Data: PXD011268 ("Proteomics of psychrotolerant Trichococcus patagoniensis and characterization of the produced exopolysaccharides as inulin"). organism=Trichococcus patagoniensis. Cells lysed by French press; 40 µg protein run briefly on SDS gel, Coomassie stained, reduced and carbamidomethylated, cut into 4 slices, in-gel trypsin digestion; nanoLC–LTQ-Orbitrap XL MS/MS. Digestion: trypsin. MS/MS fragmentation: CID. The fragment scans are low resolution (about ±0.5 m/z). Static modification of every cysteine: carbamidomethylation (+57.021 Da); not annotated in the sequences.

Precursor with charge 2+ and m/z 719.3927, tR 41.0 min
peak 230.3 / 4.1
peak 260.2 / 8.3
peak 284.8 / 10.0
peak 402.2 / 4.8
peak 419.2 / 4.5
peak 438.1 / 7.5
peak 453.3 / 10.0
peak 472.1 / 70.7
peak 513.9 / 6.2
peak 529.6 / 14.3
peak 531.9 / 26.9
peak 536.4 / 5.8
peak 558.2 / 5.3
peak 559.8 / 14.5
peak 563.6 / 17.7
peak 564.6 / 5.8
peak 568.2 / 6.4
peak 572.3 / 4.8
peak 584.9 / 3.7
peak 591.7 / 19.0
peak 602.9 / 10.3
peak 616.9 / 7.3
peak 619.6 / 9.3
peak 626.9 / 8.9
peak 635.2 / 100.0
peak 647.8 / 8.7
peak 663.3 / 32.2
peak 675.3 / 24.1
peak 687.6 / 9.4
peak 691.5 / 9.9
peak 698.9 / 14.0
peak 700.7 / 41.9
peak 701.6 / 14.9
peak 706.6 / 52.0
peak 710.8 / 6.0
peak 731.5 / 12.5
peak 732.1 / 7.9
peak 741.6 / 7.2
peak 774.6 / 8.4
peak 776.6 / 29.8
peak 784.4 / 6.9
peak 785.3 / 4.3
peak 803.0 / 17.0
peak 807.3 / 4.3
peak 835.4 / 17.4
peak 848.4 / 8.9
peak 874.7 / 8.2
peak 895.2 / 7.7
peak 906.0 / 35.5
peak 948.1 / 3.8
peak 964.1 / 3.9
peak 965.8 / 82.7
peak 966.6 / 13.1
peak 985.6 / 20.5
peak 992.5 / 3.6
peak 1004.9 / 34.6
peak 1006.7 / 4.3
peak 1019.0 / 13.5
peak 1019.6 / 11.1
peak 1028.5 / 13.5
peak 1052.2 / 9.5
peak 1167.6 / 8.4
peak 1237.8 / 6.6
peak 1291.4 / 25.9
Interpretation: TVFALAEAYPDLK
Match confidence: very high
Runners-up: none found
Molecular formula: C68H104N14O20 | Theoretical neutral mass: 1436.7551 Da | Mass error: +10.9 ppm | Share of listed intensity explained: 35% | Backbone bonds with an ion: 8 of 12 | From protein: LemA protein (C8U37_11740, A0A2T5IF42) | Precursor neutral mass: 1436.771 Da | Order not shown by the fragments: T1-A4, P10-D11
What each peak is:
260.2,y2
419.2,b4
472.1,y4
602.9,b6
635.2,y5
706.6,y6
732.1,b7
803.0,b8
835.4,y7
906.0,y8
1019.6,y9
1291.4,b12